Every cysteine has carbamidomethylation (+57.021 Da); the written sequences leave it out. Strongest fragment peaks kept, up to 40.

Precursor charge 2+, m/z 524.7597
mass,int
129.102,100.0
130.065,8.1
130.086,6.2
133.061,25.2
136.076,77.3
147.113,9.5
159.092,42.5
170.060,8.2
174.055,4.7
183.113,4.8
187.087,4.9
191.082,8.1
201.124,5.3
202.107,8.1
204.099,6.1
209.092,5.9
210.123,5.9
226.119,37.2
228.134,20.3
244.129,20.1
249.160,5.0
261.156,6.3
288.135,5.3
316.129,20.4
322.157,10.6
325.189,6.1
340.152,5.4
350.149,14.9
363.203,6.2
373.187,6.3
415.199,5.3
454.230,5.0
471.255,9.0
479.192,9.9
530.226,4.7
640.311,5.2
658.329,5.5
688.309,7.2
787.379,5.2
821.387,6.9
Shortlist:
  GGLYWEVN(-nh3)K, 70%
  another sequence or form, 30%
Fragment assignments: 147.113 = y1 +K, 244.129 = y2 +N(-nh3), 821.387 = y6, 228.134 = b3 +GGL, 129.102 = y1-H2O, 130.086 = y1-NH3, 226.119 = y2-H2O, 325.189 = y3-H2O, 454.230 = y4-H2O, 640.311 = y5-H2O, 210.123 = b3-H2O, 373.187 = b4-H2O, 688.309 = b6-H2O, 787.379 = b7-H2O, 415.199 = internal WEV, 479.192 = internal YWE, 136.076 = immonium Y, 159.092 = immonium W

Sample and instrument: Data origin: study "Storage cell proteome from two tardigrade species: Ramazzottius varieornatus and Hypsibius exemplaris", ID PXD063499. Species listed for the study: Ramazzottius varieornatus and Hypsibius exemplaris. Conditions of this sample: material: storage cells; treatment: starved 48 h. Protein cleavage by trypsin. Run on Orbitrap Exploris 480, fragmented with HCD.